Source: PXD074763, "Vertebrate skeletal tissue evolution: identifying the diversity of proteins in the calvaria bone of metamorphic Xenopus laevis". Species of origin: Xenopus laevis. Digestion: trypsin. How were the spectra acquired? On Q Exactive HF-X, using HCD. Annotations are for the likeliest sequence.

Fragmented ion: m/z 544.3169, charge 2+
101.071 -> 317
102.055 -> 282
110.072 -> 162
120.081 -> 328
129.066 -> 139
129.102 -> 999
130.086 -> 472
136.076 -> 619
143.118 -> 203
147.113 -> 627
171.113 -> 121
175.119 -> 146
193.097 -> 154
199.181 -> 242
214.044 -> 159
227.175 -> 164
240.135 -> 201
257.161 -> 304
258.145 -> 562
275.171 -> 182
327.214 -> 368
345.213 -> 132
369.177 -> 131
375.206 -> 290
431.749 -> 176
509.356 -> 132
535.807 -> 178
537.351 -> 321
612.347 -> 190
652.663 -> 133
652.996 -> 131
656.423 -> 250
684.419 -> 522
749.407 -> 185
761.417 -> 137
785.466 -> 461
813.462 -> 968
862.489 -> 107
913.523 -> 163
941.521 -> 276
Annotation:
- y1 +K, 147.113
- y2 +Q, 275.171
- y6, 761.417
- b2 +GL, 171.113
- b3 +R, 327.214
- b5 +PL, 537.351
- b6 +F, 684.419
- b7 +E, 813.462
- b8 +Q, 941.521
- y1-H2O, 129.102
- y1-NH3, 130.086
- y2-H2O, 257.161
- y2-NH3, 258.145
- a2, 143.118
- a5, 509.356
- a6, 656.423
- a7, 785.466
- a8, 913.523
- parent-NH3++, 535.807
- immonium Q, 101.071
- immonium E, 102.055
- immonium F, 120.081
Best hit: GLRPLFEQK
Reliability: firm, 99%
Alternatives: none found
Chemical formula: C50H82N14O13 | Precursor mass error: +0.6 ppm | Bonds covered: 6 of 8 | Peptide ends: one end was not made by the enzyme